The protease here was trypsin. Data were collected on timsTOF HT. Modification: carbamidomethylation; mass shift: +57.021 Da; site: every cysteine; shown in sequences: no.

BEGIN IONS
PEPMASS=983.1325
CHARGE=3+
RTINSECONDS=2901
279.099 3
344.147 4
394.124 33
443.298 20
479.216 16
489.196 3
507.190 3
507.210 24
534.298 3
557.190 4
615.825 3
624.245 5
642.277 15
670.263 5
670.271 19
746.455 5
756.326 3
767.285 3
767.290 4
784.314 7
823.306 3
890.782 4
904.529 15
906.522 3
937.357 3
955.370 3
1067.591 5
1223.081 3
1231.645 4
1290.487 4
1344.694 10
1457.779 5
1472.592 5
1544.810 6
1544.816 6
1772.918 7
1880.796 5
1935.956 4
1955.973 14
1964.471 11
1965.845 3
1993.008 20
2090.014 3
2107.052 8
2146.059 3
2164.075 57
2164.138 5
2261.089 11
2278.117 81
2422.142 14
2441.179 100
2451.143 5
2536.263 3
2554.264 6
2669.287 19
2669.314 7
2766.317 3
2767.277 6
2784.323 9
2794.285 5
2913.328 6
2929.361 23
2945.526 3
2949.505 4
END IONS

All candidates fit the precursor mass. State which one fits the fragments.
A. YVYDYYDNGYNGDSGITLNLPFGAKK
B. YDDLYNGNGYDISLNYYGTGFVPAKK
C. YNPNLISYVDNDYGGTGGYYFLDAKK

It's B: YDDLYNGNGYDISLNYYGTGFVPAKK. Series b and y, matched ions: 1 for A, 25 for B and 1 for C.

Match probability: 99%
Assigned peaks: 443.298 -> y4; 746.455 -> y7; 904.529 -> y9; 1067.591 -> y10; 534.298 -> y10++; 615.825 -> y11++; 1344.694 -> y12; 1457.779 -> y13; 1544.810 -> y14; 1772.918 -> y16; 1993.008 -> y18; 2107.052 -> y19; 2164.075 -> y20; 2278.117 -> y21; 2441.179 -> y22; 2554.264 -> y23; 2669.287 -> y24; 2784.323 -> y25; 279.099 -> b2; 394.124 -> b3; 507.210 -> b4; 670.271 -> b5; 784.314 -> b6; 1290.487 -> b11; 1880.796 -> b16; 2090.014 -> y19-NH3; 2146.059 -> y20-H2O; 2261.089 -> y21-NH3; 2536.263 -> y23-H2O; 2766.317 -> y25-H2O; 2767.277 -> y25-NH3; 489.196 -> b4-H2O; 767.290 -> b6-NH3; 1472.592 -> b13-H2O; 479.216 -> a4; 642.277 -> a5; 344.147 -> internal DDL